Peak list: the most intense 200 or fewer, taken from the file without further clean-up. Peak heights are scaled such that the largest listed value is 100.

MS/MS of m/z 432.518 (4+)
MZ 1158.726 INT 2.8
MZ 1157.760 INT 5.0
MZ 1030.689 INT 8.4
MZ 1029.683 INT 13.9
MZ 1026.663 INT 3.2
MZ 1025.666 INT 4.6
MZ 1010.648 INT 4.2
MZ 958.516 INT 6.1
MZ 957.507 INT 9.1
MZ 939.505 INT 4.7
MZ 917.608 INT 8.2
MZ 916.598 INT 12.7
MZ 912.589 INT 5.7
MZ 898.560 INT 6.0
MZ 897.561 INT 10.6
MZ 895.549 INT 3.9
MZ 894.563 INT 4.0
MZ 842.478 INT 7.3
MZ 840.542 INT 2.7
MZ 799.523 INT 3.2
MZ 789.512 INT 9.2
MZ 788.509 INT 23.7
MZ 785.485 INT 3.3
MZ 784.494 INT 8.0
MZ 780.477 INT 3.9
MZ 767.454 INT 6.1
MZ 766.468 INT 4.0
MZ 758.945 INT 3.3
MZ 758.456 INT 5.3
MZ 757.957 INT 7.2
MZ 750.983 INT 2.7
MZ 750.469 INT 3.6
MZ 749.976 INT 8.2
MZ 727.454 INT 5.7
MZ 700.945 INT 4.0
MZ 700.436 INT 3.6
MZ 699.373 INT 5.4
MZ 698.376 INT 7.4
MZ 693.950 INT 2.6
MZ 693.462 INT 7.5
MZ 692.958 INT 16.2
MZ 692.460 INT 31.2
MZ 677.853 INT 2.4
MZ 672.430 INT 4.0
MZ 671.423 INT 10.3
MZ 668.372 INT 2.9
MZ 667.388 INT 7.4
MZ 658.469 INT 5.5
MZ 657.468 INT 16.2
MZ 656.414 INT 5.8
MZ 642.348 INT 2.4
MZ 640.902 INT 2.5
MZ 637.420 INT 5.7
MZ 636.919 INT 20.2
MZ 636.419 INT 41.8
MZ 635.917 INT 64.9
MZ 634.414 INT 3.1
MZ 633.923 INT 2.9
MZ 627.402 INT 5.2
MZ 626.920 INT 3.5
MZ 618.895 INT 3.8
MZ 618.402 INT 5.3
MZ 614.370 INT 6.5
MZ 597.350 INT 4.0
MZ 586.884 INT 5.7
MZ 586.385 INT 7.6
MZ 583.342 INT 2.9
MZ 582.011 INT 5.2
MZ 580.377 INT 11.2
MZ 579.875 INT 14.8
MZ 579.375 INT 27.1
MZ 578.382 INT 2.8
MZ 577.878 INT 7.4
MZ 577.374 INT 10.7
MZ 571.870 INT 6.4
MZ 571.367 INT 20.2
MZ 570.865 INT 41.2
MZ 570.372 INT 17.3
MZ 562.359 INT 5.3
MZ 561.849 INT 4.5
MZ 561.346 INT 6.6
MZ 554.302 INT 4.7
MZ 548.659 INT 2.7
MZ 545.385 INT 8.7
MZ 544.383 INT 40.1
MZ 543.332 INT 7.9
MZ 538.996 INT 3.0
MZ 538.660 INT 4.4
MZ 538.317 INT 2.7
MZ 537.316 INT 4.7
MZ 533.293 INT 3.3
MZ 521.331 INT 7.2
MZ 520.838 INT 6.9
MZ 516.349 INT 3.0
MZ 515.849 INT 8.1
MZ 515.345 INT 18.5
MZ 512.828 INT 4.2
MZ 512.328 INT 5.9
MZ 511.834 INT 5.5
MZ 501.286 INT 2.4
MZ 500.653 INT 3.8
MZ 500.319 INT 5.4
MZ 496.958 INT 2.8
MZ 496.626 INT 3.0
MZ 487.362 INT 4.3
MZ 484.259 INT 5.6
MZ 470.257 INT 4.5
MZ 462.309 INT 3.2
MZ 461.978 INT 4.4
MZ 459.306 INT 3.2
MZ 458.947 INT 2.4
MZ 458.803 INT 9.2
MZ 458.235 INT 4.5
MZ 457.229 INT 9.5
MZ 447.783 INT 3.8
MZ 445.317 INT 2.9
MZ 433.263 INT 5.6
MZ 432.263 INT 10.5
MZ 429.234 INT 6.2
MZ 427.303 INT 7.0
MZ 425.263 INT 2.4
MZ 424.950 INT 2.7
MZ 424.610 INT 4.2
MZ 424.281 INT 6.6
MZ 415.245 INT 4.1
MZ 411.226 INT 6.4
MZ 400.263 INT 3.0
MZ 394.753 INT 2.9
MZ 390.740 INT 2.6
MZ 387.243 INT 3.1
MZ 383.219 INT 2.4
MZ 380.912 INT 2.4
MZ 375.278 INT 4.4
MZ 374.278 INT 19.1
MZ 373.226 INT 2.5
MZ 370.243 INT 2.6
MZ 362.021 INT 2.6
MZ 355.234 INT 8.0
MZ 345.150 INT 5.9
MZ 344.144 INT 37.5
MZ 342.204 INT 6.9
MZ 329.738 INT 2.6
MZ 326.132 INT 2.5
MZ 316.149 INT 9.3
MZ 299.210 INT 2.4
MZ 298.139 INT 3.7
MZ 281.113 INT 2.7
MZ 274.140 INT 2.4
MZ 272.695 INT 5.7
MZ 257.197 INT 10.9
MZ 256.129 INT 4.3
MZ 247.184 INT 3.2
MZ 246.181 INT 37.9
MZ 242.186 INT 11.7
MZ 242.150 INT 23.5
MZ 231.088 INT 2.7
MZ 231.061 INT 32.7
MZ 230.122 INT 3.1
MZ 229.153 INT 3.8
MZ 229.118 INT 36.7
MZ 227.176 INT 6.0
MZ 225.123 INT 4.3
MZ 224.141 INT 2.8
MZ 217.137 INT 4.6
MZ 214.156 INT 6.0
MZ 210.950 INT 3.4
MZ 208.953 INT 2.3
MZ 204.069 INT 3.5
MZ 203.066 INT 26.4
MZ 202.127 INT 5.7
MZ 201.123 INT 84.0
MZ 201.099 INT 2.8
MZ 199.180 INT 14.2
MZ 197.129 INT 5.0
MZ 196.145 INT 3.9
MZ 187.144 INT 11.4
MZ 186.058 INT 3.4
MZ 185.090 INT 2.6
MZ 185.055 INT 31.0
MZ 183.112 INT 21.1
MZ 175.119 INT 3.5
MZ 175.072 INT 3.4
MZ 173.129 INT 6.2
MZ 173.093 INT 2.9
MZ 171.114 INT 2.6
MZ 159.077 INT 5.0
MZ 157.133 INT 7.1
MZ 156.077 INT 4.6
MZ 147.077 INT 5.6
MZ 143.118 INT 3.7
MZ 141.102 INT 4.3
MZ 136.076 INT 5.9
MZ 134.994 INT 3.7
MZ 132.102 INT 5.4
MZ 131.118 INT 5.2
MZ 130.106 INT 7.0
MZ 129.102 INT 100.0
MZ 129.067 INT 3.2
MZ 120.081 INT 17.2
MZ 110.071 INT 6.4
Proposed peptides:
* LDDLLQLKMIGIKKV (prob. 99%)
PTMs: none | Chemical formula: C79H143N19O21S | Monoisotopic mass: 1726.0427 Da | Bond coverage: 13 of 14 | Protein's organism: Homo sapiens | Neutral mass: 1726.043 Da | Order not shown by the fragments: K14-V15
Peaks accounted for:
201.123	a2
635.917	y11^2
636.419	y11^2 13C
570.865	y10-NH3^2
544.383	y5
246.181	y2
344.144	b3
229.118	b2
231.061	DD internal
692.460	y12^2
579.375	y10^2
203.066	DD-CO internal
788.509	y7
242.150	LQ internal
636.919	y11^2 13C2
571.367	y10-NH3^2 13C
374.278	y3
515.345	y9^2
657.468	y6
692.958	y12^2 13C
579.875	y10^2 13C
199.180	LL-CO internal
1029.683	y9
916.598	y8
242.186	LK internal
580.377	y10^2 13C2
257.197	KK internal
457.229	b4
316.149	a3
789.512	y7 13C
458.803	y8^2
545.385	y5 13C
1030.689	y9 13C
749.976	y13^2
917.608	y8 13C
515.849	y9^2 13C
355.234	LLQ internal
693.462	y12^2 13C2
698.376	b6
427.303	GIKK internal
342.204	DLL internal
424.281	y11^3
571.870	y10-NH3^2 13C2
429.234	a4
214.156	LQ-CO internal
227.176	LL internal
345.150	b3 13C
637.420	y11^2 13C3
202.127	a2 13C
272.695	y5^2
658.469	y6 13C
500.319	y13^3
699.373	b6 13C
627.402	y11-NH3^2
1157.760	y10
458.235	b4 13C
470.257	DLLQ internal
461.978	y12^3
538.660	y14^3
375.278	y3 13C
487.362	y4
229.153	y2-NH3
500.653	y13^3 13C
143.118	IG-CO internal
204.069	DD-CO internal 13C
247.184	y2 13C
459.306	y8^2 13C
462.309	y12^3 13C
230.122	b2 13C
516.349	y9^2 13C2
538.996	y14^3 13C
583.342	b10-H2O^2
394.753	y7^2
171.114	IG internal
370.243	QLK internal
373.226	LKM internal
326.132	b3-H2O
299.210	GIK internal
501.286	QLKM internal

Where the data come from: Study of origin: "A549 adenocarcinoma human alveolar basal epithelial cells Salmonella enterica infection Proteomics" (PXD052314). Organisms in this study: Escherichia coli and Homo sapiens. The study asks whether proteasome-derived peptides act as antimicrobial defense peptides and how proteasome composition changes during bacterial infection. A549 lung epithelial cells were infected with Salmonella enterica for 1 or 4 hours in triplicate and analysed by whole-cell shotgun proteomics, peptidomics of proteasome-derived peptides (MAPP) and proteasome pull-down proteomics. Sample details: strain: A549; material: cells. No protease step here; the peptides were measured undigested. The peptide ions were fragmented by HCD; the mass spectrometer was Orbitrap Exploris 480.